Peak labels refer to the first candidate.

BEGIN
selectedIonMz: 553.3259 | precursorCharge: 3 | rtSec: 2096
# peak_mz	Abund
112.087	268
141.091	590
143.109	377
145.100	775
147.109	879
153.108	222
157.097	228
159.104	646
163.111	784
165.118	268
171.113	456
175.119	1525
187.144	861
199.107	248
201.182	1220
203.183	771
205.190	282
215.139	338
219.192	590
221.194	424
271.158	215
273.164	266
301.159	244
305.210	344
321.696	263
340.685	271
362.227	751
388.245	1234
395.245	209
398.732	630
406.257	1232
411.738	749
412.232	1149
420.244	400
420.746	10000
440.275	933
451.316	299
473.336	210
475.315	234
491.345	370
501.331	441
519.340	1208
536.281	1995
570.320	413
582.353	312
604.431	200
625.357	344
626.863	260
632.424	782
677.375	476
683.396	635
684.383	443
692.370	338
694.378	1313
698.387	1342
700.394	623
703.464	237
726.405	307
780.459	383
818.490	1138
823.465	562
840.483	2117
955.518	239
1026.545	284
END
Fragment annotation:
- 451.316: y1
- 840.483: y4
- 420.746: y4++
- 570.320: y7++
- 626.863: y8++
- 406.257: b1
- 519.340: b2
- 818.490: b5
- 823.465: y4-NH3
- 411.738: y4-H2O++
- 412.232: y4-NH3++
- 501.331: b2-H2O
- 491.345: a2
Putative peptide: (itraq8)-TLADIIM(ox)EK(itraq8)
Confidence: 60%

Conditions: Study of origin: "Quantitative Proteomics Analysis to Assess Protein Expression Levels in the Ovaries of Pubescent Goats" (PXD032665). Material from Capra hircus was analysed. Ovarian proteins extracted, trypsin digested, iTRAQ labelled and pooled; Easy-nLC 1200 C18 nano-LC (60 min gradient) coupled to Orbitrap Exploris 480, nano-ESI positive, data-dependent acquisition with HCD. Sample conditions: strain: Anhui white goat; material: ovary; itraq mix: prepubertal and pubertal ovaries. Proteolysis was carried out with trypsin.